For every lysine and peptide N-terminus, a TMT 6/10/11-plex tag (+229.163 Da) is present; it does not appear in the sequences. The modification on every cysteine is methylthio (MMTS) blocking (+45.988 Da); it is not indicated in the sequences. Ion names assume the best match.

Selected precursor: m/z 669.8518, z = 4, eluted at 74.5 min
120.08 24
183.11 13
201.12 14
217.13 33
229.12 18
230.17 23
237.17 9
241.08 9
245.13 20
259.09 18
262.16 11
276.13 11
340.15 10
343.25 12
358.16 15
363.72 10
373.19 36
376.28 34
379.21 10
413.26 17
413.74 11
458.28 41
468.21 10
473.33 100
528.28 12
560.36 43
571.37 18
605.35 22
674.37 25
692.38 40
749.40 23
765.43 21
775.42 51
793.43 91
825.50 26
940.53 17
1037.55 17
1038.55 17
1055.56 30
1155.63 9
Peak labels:
mz,ion
473.33,y2
793.43,b5
775.42,b5-H2O
560.36,y3
458.28,b2
692.38,b4
373.19,int(PFQ)
376.28,y1
217.13,int(PF-CO)
1055.56,y8
825.50,y6
674.37,b4-H2O
120.08,Imm-F
230.17,whole tag
605.35,b3
765.43,a5
245.13,int(PF)
259.09,int(EE)
229.12,int(VE)
940.53,y7
1038.55,b7 isotope
413.26,y6++
1037.55,b7
358.16,int(VEE)
201.12,int(VE-CO)
528.28,y8++
343.25,b1
276.13,int(FQ)
340.15,int(VEE-H2O)
363.72,y5++
237.17,y2++
241.08,int(EE-H2O)
Call: IDFSTPFQVEEVDDVS[Dehydrated]PSPK
Est. probability: 85%
Modifications: dehydration on S16
Elemental formula: C116[13C]8H188N24[15N]2O39
Calculated monoisotopic mass: 2675.3736 Da
Error: +1.7 ppm
Explained intensity: 89%
Bonds covered: 13 of 19
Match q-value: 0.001
Observed mass: 2675.378 Da
Order taken from the database: P6-F7, Q8-V12, S16-P17

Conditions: The sample was obtained from Mus musculus. Conditions of this sample: strain: C57BL/6J; material: quadriceps muscle; extract: TiO2 phosphopeptide enrichment (acetyl-lysine flow-through); sex: male; mixed groups: young, aged, aged + Corylin, pooled reference. The protein sample was treated with trypsin for digestion. Data were collected on Orbitrap Fusion Lumos.